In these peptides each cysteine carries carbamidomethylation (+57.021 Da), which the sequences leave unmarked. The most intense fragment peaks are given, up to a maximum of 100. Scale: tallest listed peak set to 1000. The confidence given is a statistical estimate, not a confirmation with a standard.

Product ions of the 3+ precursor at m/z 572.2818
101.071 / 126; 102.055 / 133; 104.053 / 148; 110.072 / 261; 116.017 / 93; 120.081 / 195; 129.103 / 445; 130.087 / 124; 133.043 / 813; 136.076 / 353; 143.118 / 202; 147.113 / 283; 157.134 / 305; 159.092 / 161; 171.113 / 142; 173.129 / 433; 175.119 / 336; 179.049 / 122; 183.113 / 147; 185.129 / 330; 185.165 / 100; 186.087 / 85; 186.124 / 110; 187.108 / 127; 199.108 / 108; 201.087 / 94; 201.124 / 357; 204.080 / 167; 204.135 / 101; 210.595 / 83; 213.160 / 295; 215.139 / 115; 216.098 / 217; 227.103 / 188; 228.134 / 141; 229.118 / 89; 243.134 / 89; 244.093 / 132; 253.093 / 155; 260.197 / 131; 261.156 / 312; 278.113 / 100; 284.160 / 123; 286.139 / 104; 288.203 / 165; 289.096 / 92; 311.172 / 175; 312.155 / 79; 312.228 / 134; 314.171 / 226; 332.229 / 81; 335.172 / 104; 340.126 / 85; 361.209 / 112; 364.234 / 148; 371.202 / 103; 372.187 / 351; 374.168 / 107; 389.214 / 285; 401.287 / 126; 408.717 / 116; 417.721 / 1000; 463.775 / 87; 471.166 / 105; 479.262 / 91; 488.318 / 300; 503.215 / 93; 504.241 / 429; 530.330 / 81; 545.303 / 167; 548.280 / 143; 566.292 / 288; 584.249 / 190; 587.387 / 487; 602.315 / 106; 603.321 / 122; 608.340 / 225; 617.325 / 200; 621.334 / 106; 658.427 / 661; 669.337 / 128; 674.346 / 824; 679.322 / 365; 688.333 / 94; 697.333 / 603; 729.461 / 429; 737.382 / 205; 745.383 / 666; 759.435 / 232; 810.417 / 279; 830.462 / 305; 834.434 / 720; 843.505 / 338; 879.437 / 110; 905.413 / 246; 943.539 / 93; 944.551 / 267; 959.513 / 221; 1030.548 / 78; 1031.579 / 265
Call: LIHDSMICAGLDQGGK [confident]
Monoisotopic mass: 1713.8178 Da | Matched intensity: 37% | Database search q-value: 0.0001 | Precursor neutral mass: 1713.824 Da | Peptide ends: one end was not made by the enzyme
Labelled peaks: Q immonium = 101.071, M immonium = 104.053, H immonium = 110.072, y_1-H2O = 129.103, y_1-NH3 = 130.087, C(cam) immonium = 133.043, y_1 = 147.113, y_2-H2O = 186.124, y_2-NH3 = 187.108, y_2 = 204.135, y_3 = 261.156, int. GLD = 286.139, int. CAG = 289.096, int. HDS = 340.126, b_3 = 364.234, y_4-H2O = 371.202, y_4-NH3 = 372.187, y_4 = 389.214, int. HDSM = 471.166, b_4 = 479.262, y_5 = 504.241, b_5-H2O = 548.280, b_5 = 566.292, y_6 = 617.325, a_6 = 669.337, y_7 = 674.346, b_6-H2O = 679.322, b_6 = 697.333, y_8 = 745.383, b_7 = 810.417, y_9 = 905.413

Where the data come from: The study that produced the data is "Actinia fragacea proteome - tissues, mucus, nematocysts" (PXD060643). Sample origin: Actinia fragacea. Conditions of this sample: extract: SDT buffer protein extract, trypsin digest. The proteins underwent trypsin digestion. Note that the data were acquired on Q Exactive HF with HCD fragmentation.